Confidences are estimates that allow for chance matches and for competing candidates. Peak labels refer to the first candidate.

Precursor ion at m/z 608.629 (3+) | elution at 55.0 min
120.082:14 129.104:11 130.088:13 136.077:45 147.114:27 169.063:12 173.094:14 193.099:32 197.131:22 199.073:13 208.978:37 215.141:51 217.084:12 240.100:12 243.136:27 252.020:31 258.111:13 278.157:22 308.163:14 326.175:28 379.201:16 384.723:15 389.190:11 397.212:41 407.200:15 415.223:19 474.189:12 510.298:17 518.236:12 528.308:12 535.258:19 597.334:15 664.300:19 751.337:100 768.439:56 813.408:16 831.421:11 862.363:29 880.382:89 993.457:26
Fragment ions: 147.114 y1 +K; 278.157 y2 +M; 407.200 y3 +E; 535.258 y4 +Q; 664.300 y5 +E; 751.337 y6 +S; 880.382 y7 +E; 993.457 y8 +I; 243.136 b2 +EI; 415.223 b4 +TA; 528.308 b5 +L; 831.421 b8 +SSE; 129.104 y1-H2O; 130.088 y1-NH3; 389.190 y3-H2O; 518.236 y4-NH3; 862.363 y7-H2O; 326.175 b3-H2O; 397.212 b4-H2O; 510.298 b5-H2O; 597.334 b6-H2O; 813.408 b8-H2O; 215.141 a2; 173.094 int. TA; 199.073 int. SE-H2O; 217.084 int. SE; 240.100 int. EQ-H2O; 258.111 int. EQ; 474.189 int. ESEQ
Candidate: EITALSSEIESEQEMK
Estimated probability: 0.99
Not ruled out: nothing close
Molecular formula: C75H126N18O32S; Share of listed intensity explained: 71%; Bond coverage: 11 of 15; Source protein: Butyrophilin subfamily 3 member A2 (BTN3A2, P78410); Taxon: Homo sapiens; Precursor neutral mass: 1822.865 Da; Order taken from the database: E1-I2, T3-A4, S6-E8

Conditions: In terms of species, the sample is from Homo sapiens. Digestion: trypsin. Fragmentation technique: HCD.